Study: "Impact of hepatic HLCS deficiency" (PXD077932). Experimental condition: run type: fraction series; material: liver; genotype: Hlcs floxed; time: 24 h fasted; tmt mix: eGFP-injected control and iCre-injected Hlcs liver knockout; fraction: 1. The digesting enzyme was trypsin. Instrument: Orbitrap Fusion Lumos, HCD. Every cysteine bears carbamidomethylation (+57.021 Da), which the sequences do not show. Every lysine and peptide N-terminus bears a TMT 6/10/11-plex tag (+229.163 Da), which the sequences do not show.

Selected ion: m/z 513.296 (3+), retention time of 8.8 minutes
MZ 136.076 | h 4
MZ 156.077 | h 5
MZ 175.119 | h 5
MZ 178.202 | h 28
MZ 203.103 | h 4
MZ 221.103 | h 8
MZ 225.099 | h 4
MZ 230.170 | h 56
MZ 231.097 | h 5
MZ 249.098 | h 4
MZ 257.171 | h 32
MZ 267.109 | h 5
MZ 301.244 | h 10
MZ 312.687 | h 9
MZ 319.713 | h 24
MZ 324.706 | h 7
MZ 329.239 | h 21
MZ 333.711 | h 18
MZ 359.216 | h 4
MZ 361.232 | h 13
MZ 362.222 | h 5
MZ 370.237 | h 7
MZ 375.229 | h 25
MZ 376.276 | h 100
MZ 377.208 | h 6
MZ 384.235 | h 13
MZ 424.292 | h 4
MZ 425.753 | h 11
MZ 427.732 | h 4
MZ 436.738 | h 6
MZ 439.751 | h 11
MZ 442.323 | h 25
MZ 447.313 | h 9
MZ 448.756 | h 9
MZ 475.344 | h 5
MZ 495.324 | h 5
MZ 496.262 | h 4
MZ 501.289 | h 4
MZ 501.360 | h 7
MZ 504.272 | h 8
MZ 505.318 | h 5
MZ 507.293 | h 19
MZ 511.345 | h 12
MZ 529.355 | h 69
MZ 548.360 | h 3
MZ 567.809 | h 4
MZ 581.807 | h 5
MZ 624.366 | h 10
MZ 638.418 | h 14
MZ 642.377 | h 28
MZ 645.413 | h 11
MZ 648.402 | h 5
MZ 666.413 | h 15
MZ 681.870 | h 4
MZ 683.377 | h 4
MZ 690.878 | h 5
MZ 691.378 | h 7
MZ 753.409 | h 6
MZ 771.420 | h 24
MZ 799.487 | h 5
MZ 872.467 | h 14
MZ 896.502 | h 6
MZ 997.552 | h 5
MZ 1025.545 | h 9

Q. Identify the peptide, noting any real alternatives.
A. VLSHTEEHK - near certain

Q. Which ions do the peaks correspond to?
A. 203.103 internal-TE-CO, 225.099 internal-SH, 230.170 cleaved tag, 231.097 internal-TE, 249.098 internal-EH-H2O, 257.171 y2 2+, 267.109 internal-EH, 301.244 a1, 312.687 y3-H2O 2+, 324.706 b4-H2O 2+, 329.239 b1, 333.711 b4 2+, 375.229 b5-H2O 2+, 376.276 y1, 377.208 y4-H2O 2+, 384.235 b5 2+, 427.732 y5-H2O 2+, 436.738 y5 2+, 439.751 b6-H2O 2+, 442.323 b2, 448.756 b6 2+, 495.324 y2-H2O, 496.262 y6-H2O 2+, 501.360 a3, 504.272 b7-H2O 2+, 507.293 prec-H2O 3+, 511.345 b3-H2O, 529.355 b3, 581.807 b8 2+, 624.366 y3-H2O, 638.418 a4, 642.377 y3, 648.402 b4-H2O, 666.413 b4, 753.409 y4-H2O, 771.420 y4, 872.467 y5, 896.502 b6, 997.552 a7, 1025.545 b7